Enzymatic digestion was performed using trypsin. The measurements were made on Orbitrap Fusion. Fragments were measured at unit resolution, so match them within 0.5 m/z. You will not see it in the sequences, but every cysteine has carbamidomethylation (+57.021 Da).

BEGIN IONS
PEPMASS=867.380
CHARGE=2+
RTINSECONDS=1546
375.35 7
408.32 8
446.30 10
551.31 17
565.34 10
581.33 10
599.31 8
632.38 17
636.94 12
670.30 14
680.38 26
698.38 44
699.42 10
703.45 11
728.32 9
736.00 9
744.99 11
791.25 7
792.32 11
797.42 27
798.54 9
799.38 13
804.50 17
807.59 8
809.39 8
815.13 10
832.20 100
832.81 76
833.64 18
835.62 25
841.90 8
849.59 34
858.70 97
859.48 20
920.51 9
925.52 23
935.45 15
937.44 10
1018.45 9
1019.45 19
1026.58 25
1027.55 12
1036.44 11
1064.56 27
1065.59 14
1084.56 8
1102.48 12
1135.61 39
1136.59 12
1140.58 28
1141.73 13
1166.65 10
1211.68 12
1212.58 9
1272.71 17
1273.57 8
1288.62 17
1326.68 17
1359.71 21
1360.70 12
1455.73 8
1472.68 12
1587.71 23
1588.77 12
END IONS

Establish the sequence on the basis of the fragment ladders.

For the precursor at m/z 867.380 in charge state 2+, the neutral mass is 1732.745 Da.

y ions in order from the C-terminus, measured from water plus a proton (19.018):
y 375.35: +356.33 = a gap (residues unknown)
y 446.30: +70.95 = A
y 632.38: +186.08 = W
y 703.45: +71.07 = A
y 804.50: +101.05 = T
y 935.45: +130.95 = M
y 1064.56: +129.11 = E
y 1135.61: +71.05 = A
y 1272.71: +137.10 = H
y 1359.71: +87.00 = S
From: last y ion; to: whole peptide (MH+); difference: 374.04 = a gap (residues unknown)

b ions in order from the N-terminus, measured from a proton (1.007):
b 599.31: +598.30 = a gap (residues unknown)
b 670.30: +70.99 = A
b 799.38: +129.08 = E
b 1102.48: +303.10 = a gap that may be F + R, or M(+15.99) + R (this step gives no order)
b 1288.62: +186.14 = W
b 1472.68: +184.06 = a gap that may be A + L/I, or P + S (this step gives no order)
b 1587.71: +115.03 = D
Subtract the last b ion from the whole peptide (MH+, less water): 128.03 = K/Q

Across the two ladders, b 1472.68 to the complement of y 375.35: 113.27 = L/I

Putting the steps together: [374.04]SHAEMTAWALD(K/Q). This is not a full sequence. Each L may be isoleucine.

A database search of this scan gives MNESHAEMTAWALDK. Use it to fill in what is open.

374.04 = MNE (calculated 374.126)
The whole peptide comes to 1732.755 Da, against 1732.745 measured.

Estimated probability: 0.90
Ions assigned:
375.35,y3
446.30,y4
632.38,y5
703.45,y6
804.50,y7
935.45,y8
1064.56,y9
1135.61,y10
1272.71,y11
636.94,y11²⁺
1359.71,y12
744.99,y13²⁺
599.31,b5
670.30,b6
799.38,b7
1102.48,b10
1288.62,b11
1472.68,b13
1587.71,b14
581.33,b5-H2O
1084.56,b10-H2O
1455.73,b13-NH3
680.38,y12²⁺ or b12²⁺
858.70,parent-H2O²⁺
1065.59,y9 isotope
1136.59,y10 isotope
1273.57,y11 isotope
1360.70,y12 isotope
1588.77,b14 isotope